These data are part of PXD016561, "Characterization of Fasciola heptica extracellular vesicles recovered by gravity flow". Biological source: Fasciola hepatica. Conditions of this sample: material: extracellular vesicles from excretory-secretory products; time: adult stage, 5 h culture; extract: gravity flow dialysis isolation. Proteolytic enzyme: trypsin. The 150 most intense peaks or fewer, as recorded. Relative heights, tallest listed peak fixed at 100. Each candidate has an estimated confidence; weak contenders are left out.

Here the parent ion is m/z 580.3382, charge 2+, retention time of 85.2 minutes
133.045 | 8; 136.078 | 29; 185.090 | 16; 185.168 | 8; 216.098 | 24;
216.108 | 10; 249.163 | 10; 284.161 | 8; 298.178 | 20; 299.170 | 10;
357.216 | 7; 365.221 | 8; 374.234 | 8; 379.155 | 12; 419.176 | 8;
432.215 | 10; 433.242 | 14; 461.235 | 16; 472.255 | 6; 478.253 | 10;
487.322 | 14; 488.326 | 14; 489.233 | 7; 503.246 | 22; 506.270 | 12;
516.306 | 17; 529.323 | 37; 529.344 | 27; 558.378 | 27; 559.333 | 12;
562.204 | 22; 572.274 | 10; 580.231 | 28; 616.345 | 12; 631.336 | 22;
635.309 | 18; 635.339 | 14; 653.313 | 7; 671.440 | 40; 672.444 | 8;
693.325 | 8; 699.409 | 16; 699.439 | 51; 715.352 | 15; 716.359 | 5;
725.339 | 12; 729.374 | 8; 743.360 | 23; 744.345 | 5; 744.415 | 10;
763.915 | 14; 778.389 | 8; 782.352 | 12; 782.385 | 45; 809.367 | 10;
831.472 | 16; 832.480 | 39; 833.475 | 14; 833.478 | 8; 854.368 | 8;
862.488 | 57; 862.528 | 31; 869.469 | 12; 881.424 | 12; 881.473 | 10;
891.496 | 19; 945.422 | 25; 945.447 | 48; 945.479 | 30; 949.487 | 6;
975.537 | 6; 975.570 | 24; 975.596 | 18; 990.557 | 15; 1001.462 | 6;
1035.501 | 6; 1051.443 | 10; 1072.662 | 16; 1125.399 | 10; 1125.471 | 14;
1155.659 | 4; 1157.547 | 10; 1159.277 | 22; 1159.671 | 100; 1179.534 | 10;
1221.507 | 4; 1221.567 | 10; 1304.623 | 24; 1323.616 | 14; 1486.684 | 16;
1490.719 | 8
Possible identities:
1. SPLYGIPVSVK (0.90)
Theoretical neutral mass: 1158.6649 Da
Precursor error: -2.6 ppm
Matched intensity: 24%
Backbone bonds with an ion: 4 of 10
Peak labels: {"1159.67": "precursor", "862.49": "y8", "699.44": "y7", "136.08": "Imm-Y", "529.34": "y5", "631.34": "b6", "298.18": "b3", "975.60": "y9", "461.24": "b4", "185.09": "b2", "433.24": "a4"}